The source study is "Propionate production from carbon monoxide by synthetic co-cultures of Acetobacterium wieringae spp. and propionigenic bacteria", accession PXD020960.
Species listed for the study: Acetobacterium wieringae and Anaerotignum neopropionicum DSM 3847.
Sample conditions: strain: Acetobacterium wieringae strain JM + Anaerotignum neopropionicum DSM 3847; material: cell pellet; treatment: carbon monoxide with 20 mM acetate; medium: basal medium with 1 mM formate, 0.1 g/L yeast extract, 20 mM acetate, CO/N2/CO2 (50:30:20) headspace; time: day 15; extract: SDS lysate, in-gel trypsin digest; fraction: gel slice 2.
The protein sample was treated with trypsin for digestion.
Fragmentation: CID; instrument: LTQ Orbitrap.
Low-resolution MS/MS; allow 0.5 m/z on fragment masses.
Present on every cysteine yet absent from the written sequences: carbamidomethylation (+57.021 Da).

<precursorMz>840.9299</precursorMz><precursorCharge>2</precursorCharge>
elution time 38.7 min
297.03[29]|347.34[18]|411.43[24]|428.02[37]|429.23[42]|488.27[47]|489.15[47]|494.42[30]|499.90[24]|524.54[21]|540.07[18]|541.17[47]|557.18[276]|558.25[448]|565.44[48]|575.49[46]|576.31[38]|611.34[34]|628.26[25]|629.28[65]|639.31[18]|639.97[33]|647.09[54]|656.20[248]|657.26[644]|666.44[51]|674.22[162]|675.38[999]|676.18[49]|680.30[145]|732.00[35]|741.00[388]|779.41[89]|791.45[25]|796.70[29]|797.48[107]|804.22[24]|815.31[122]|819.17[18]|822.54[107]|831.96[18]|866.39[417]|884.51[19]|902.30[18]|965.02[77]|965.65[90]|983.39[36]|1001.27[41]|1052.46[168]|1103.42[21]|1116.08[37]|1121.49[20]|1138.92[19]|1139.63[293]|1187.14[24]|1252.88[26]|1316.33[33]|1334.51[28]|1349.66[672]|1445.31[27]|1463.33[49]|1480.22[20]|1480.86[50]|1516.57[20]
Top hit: VTMPISSVSVDAFEAK
Probability: 0.99
Other candidates: n/a
Modified residues: none | Elemental formula: C74H121N17O25S | Bonds covered: 13 of 15 | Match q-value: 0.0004 | Protein match: Copper amine oxidase-like N-terminal domain-containing protein (CLNEO_20600, A0A136WDV8) | Residues: 368-383 | Measured neutral mass: 1679.845 Da | Order not fixed by the main ion series: E14-K16
Ions assigned:
675.38 y_13++
1349.66 y_13
866.39 y_8
741.00 y_14++
1139.63 y_11
1052.46 y_10
680.30 y_6
815.31 b_8
797.48 b_8-H2O
965.65 y_9
779.41 y_7
629.28 b_6
1480.86 y_14
565.44 y_5
429.23 b_4
983.39 b_10-H2O
611.34 b_6-H2O
494.42 y_4
1334.51 b_13
791.45 y_15++
1516.57 b_15-H2O
1121.49 y_11-H2O
884.51 b_9-H2O
902.30 b_9